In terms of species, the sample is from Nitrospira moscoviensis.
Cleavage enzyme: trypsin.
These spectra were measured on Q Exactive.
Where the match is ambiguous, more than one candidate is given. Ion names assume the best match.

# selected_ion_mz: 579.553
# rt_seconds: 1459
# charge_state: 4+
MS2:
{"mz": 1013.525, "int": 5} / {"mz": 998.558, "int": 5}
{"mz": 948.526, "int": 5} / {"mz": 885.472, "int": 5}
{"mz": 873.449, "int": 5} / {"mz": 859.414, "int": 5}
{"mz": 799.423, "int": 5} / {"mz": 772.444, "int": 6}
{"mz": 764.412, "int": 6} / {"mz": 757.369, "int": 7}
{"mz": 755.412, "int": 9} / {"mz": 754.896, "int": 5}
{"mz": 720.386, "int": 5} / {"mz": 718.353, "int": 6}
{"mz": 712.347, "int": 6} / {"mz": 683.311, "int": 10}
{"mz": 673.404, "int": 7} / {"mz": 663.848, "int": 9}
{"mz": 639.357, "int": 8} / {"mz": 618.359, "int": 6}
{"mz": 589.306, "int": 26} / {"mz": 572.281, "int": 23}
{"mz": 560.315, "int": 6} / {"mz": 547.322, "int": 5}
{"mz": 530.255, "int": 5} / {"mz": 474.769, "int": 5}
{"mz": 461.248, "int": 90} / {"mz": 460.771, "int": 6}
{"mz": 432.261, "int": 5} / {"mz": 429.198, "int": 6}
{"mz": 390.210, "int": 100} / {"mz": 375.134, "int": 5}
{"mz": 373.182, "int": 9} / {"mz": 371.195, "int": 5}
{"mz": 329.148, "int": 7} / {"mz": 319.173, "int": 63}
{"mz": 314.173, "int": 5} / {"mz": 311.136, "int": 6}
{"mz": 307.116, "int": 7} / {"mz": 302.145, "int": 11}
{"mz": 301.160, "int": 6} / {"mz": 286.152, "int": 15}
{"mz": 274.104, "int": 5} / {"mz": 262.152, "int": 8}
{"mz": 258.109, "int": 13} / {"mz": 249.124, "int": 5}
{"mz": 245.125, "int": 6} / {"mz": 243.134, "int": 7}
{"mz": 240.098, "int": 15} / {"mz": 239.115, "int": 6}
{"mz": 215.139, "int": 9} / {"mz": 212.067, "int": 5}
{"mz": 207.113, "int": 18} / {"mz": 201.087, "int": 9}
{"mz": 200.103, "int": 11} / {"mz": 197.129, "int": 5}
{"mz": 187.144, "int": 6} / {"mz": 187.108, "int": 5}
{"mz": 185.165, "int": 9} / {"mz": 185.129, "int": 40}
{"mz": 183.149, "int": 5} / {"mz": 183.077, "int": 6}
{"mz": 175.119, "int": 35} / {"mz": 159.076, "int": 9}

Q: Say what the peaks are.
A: {"175.119": "y1", "262.152": "y2", "319.173": "y3", "390.210": "y4", "461.248": "y5", "589.306": "y6", "718.353": "y7", "185.129": "b2", "314.173": "b3", "429.198": "b4", "757.369": "b7", "885.472": "b8", "998.558": "b9", "663.848": "b12²⁺", "720.386": "b13²⁺", "799.423": "b15²⁺", "245.125": "y2-NH3", "301.160": "y3-H2O", "302.145": "y3-NH3", "373.182": "y4-NH3", "572.281": "y6-NH3", "286.152": "y6-H2O²⁺", "754.896": "b14-H2O²⁺", "159.076": "int. SA", "183.077": "int. AE-H2O", "200.103": "int. AQ", "201.087": "int. AE", "215.139": "int. LE-CO", "240.098": "int. QE-H2O", "243.134": "int. LE", "258.109": "int. QE", "311.136": "int. AQE-H2O", "329.148": "int. AQE", "371.195": "int. QEL"}

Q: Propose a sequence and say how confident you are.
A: ALEDEKAKLAQELSAEQAAGSR
Estimated confidence: very high

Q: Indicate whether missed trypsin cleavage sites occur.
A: Cleavage did not occur after K6 and K8; the total is 2.

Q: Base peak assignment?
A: The peak at m/z 390.210 belongs to y4, i.e. the last 4 residues (AGSR), charge 1+.